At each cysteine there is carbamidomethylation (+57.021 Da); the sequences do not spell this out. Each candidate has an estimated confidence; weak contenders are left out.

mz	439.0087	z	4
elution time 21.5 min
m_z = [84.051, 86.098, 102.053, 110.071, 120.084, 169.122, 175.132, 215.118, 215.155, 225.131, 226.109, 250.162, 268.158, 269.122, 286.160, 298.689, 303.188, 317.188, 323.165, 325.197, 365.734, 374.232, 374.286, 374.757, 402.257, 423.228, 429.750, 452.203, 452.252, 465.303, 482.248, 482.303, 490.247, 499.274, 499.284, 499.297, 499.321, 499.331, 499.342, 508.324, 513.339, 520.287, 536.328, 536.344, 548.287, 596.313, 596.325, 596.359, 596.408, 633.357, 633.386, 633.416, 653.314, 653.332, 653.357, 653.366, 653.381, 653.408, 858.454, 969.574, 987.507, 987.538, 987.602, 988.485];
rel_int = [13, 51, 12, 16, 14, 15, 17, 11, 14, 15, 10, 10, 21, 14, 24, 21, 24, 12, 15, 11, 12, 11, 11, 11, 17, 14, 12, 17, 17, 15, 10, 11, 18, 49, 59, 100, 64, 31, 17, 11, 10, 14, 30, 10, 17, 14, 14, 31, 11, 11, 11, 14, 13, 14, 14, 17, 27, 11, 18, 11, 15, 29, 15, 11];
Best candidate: LTIHAPPQELGPPVQR [confident, 99%]
Modifications: none; Formula: C79H129N23O22; Theoretical neutral mass: 1751.9683 Da; Matched intensity: 37%; Residues the ladder does not order: L1-H4, Q15-R16
Annotation:
303.188 → y2
402.257 → y3
499.297 → y4
250.162 → y4²⁺
596.359 → y5
298.689 → y5²⁺
653.366 → y6
465.303 → b4
536.328 → b5
633.386 → b6
317.188 → b6²⁺
365.734 → b7²⁺
858.454 → b8
429.750 → b8²⁺
987.538 → b9
286.160 → y2-NH3
508.324 → a5
86.098 → imm(L/I)
110.071 → imm(H)

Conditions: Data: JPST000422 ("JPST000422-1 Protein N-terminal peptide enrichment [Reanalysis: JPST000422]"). Recorded for this sample: run type: fraction series; organism: Homo sapiens; strain: HEK293T; material: cells; extract: TrypN digest, SCX salt gradient fractionation; fraction: SCX fraction 28. Proteolysis was carried out with trypsin. The mass spectrometer was Orbitrap Fusion Lumos.